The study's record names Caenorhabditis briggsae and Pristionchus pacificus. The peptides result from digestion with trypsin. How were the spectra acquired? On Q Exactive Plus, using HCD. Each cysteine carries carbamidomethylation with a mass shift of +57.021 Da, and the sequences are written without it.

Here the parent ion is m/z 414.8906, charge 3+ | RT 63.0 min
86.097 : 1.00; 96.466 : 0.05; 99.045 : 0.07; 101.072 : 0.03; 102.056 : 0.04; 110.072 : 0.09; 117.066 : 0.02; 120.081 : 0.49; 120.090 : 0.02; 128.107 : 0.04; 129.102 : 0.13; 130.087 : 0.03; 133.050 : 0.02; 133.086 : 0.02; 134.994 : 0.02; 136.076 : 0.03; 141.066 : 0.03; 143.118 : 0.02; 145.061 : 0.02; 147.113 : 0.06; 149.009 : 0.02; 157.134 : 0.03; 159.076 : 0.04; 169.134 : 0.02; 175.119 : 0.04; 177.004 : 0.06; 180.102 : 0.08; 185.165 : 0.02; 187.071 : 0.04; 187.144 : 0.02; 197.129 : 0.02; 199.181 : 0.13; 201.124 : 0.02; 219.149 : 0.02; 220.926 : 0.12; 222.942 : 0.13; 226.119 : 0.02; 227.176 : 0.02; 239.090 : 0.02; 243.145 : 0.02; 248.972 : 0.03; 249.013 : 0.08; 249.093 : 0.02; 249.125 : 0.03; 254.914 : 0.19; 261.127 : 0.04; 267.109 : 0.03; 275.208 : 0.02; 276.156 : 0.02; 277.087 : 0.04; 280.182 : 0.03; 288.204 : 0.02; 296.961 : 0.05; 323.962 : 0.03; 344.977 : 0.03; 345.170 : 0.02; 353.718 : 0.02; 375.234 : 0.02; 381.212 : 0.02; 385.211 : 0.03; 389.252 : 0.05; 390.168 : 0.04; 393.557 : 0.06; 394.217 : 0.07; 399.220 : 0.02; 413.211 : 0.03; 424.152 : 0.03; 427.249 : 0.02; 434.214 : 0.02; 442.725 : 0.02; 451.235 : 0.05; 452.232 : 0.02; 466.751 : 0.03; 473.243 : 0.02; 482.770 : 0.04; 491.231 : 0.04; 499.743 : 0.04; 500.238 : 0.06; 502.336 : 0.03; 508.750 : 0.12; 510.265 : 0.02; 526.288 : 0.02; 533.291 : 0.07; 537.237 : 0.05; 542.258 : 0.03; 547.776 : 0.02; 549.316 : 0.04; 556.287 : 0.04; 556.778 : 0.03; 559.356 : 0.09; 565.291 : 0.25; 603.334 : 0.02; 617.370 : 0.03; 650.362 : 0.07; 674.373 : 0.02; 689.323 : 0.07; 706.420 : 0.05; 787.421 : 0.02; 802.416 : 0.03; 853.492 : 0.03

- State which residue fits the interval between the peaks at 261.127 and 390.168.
  Subtraction gives 129.041, which matches the residue mass of glutamate (E) (129.043).

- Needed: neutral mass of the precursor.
  Evaluating 3 × (m/z − 1.00728) gives 1241.650 Da.

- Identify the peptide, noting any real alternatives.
    IM(ox)EFFGLNKK (0.99)

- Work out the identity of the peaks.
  {"imm L/I": 86.10, "imm E": 102.06, "imm F": 120.08, "y1-H2O": 129.10, "y1-NH3": 130.09, "y1": 147.11, "b2-CH4SO": 197.13, "int(NK)": 243.15, "int(M(ox)E-CO)": 249.09, "b2": 261.13, "y2": 275.21, "int(M(ox)E)": 277.09, "y5 2+": 280.18, "y6 2+": 353.72, "y3": 389.25, "b3": 390.17, "parent-CH4SO 3+": 393.56, "int(M(ox)EF)": 424.15, "y7 2+": 427.25, "b4-CH4SO": 473.24, "y8-H2O 2+": 482.77, "y4": 502.34, "y9-CH4SO 2+": 533.29, "b4": 537.24, "y9-H2O 2+": 556.29, "y9-NH3 2+": 556.78, "y5": 559.36, "y9 2+": 565.29, "y6": 706.42, "y7": 853.49}